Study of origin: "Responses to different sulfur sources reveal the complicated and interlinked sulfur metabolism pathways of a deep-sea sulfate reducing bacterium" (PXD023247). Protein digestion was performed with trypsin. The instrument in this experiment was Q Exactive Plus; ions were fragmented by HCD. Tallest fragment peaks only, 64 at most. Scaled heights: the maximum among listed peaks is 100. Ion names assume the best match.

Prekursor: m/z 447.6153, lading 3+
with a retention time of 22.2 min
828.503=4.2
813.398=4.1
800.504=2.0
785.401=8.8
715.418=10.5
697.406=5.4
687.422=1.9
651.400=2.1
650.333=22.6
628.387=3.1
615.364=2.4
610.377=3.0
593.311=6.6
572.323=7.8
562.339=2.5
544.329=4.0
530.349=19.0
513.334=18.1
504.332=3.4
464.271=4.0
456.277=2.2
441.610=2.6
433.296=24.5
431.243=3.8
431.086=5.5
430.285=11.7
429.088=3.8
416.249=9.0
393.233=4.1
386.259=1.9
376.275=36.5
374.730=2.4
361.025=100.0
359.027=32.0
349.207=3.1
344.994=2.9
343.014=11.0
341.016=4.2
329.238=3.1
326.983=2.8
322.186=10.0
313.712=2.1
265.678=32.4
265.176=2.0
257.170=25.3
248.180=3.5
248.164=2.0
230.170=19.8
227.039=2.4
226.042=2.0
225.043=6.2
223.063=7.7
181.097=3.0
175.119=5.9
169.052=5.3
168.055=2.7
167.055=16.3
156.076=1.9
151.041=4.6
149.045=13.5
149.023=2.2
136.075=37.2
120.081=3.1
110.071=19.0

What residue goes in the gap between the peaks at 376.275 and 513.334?
The two peaks differ by 137.059; this matches histidine (H), residue mass 137.059.

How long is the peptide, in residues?
Number of residues: 8.

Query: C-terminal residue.
Lysine [K].

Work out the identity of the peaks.
110.071 -> imm. H, 230.170 -> intact tag, 257.170 -> y2^2+, 313.712 -> y3^2+, 329.238 -> b1, 376.275 -> y1, 430.285 -> b2, 441.610 -> precursor-H2O^3+, 456.277 -> y6^2+, 513.334 -> y2, 610.377 -> b4-H2O, 628.387 -> b4, 687.422 -> a5, 697.406 -> b5-H2O, 715.418 -> b5, 800.504 -> a6, 828.503 -> b6

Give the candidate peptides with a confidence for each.
(tmt)-VTPTSLHK(tmt) (99%)
Probably co-isolated: (tmt)-YAEGYPGK(tmt)/3 at m/z 448.25, with 433.296 -> y2, 464.271 -> b2, 530.349 -> y3, 593.311 -> b3, 650.333 -> b4, 813.398 -> b5